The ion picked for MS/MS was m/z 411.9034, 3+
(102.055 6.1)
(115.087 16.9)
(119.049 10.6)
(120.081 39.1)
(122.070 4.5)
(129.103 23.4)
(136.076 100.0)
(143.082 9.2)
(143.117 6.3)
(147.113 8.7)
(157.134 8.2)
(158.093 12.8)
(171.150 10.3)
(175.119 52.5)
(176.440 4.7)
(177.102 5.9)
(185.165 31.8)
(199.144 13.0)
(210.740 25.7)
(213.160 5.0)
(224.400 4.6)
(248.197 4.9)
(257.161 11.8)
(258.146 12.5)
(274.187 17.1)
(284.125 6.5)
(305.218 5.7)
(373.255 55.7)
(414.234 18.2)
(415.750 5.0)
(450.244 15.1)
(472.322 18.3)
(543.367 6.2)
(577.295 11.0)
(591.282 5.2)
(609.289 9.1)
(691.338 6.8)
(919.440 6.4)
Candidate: KGDIYNAVVVR
Confidence in the match: 99%
Elemental formula: C55H92N16O16 | Monoisotopic mass: 1232.6877 Da | Share of listed intensity explained: 55% | Backbone bonds with an ion: 7 of 10 | Species: Cupriavidus necator | Order not shown by the fragments: K1-I4
Fragment annotation:
imm. Y: 136.076
y3: 373.255
y1: 175.119
y4: 472.322
b4: 414.234
y2: 274.187
internal VV: 199.144
y1-NH3: 158.093
y2-NH3: 257.161
b5: 577.295
internal VV-CO: 171.150
b6: 691.338
b3-NH3: 284.125
y5: 543.367

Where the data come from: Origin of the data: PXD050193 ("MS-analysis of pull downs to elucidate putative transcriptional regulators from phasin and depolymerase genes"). Organism of origin: Cupriavidus necator H16. The sample: strain: Re2058/pCB113 (derived from H16); material: promoter pull-down eluate from crude protein extract; medium: mineral salts medium with canola oil and urea; treatment: promoter DNA pull-down. Cleavage enzyme: trypsin. Mass spectrometer used: Q Exactive HF. Fragment m/z values are singly charged equivalents where a charge could be assigned, and as recorded otherwise.